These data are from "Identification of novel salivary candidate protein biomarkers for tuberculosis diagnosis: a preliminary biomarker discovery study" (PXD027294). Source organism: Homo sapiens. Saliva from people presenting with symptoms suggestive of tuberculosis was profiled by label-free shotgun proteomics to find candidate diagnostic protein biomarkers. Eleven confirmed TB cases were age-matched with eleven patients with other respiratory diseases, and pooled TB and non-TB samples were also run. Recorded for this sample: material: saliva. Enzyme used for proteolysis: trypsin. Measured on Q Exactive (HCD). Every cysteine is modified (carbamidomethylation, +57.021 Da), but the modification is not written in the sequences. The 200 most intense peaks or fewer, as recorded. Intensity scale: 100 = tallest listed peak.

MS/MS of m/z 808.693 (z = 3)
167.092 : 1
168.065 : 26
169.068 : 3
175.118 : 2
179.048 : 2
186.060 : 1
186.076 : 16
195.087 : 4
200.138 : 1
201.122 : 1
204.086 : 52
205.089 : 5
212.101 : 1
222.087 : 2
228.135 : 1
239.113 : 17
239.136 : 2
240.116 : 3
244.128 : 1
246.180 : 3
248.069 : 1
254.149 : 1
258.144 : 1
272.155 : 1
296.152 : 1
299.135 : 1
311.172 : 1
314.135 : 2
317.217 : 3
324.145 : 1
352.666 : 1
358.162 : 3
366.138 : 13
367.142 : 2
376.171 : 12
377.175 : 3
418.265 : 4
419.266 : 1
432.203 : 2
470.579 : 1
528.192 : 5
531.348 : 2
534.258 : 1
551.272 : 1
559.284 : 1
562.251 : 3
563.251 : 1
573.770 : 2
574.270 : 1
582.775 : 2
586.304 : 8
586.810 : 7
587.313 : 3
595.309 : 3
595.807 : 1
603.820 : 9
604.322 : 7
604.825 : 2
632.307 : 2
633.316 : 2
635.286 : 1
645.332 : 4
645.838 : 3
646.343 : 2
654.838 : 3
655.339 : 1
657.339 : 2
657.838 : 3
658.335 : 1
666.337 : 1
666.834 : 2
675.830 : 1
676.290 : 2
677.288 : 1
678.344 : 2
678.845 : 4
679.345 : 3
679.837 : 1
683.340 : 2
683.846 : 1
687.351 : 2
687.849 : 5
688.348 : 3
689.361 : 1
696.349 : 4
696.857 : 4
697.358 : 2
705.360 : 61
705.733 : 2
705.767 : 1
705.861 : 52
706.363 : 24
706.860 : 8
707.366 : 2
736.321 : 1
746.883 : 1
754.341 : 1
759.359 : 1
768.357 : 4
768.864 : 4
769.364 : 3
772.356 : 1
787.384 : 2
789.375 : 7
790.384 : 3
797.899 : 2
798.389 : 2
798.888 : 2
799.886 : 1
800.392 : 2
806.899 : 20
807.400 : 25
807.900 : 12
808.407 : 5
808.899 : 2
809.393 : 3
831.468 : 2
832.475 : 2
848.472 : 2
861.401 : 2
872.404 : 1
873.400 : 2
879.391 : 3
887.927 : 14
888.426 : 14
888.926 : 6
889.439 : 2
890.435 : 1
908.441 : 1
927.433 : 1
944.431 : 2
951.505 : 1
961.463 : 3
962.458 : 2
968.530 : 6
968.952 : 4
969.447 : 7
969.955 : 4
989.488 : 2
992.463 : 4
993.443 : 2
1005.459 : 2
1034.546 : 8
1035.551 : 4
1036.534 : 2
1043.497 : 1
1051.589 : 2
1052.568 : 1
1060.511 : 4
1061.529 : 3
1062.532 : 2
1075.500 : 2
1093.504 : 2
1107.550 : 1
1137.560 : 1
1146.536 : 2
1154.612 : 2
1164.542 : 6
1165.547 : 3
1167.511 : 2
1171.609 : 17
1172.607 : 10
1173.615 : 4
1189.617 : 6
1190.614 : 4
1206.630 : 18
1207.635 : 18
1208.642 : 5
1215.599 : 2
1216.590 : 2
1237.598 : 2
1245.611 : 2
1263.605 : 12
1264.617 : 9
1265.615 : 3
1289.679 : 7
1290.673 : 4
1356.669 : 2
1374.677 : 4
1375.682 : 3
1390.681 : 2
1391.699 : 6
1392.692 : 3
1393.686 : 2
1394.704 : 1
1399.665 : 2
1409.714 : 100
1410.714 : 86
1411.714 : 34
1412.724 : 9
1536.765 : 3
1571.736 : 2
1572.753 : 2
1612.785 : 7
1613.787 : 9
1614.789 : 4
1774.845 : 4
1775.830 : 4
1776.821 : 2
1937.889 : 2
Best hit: THHWN(+1216.42)ITAVK with an M+1 precursor
Confidence: 90%
Modified residues: an N-glycan of composition HexNAc2Hex5 on N5
Formula: C101H159N19O49
Theoretical neutral mass: 2422.0534 Da
Matched intensity: 69%
Protein match: Alpha-2-macroglobulin-like protein 1 (A2ML1, A8K2U0)
Protein positions: 853-862
Protein's organism: Homo sapiens
Fragment annotation: {"246.180": "y2", "317.217": "y3", "418.265": "y4", "531.348": "y5", "831.468": "y7", "968.530": "y8", "239.113": "b2", "376.171": "b3", "562.251": "b4", "676.290": "b5", "789.375": "b6", "961.463": "b8", "358.162": "b3-18", "872.404": "b7-18", "873.400": "b7-17", "944.431": "b8-17", "1043.497": "b9-17", "534.258": "a4", "168.065": "HexNAc-2H2O", "186.076": "HexNAc-H2O", "204.086": "HexNAc", "366.138": "HexHexNAc", "528.192": "Hex2HexNAc", "603.820": "Y0^2+", "705.360": "Y1^2+", "806.899": "Y2^2+", "887.927": "Y3^2+", "968.952": "Y4^2+", "1206.630": "Y0", "1409.714": "Y1", "1612.785": "Y2", "1774.845": "Y3", "200.138": "int NI-28", "228.135": "int NI", "296.152": "int HW-28", "324.145": "int HW", "551.272": "int HWNI", "169.068": "HexNAc-2H2O M+1", "205.089": "HexNAc M+1", "240.116": "b2 M+1", "367.142": "HexHexNAc M+1", "377.175": "b3 M+1", "419.266": "y4 M+1", "563.251": "b4 M+1", "604.322": "Y0^2+ M+1", "604.825": "Y0^2+ M+2", "677.288": "b5 M+1", "705.861": "Y1^2+ M+1", "706.363": "Y1^2+ M+2", "706.860": "Y1^2+ M+3", "790.384": "b6 M+1", "807.400": "Y2^2+ M+1", "807.900": "Y2^2+ M+2", "808.407": "Y2^2+ M+3", "832.475": "y7 M+1", "888.426": "Y3^2+ M+1", "888.926": "Y3^2+ M+2", "962.458": "b8 M+1", "969.447": "Y4^2+ M+1", "969.955": "Y4^2+ M+2", "1207.635": "Y0 M+1", "1208.642": "Y0 M+2", "1410.714": "Y1 M+1", "1411.714": "Y1 M+2", "1412.724": "Y1 M+3", "1613.787": "Y2 M+1", "1614.789": "Y2 M+2"}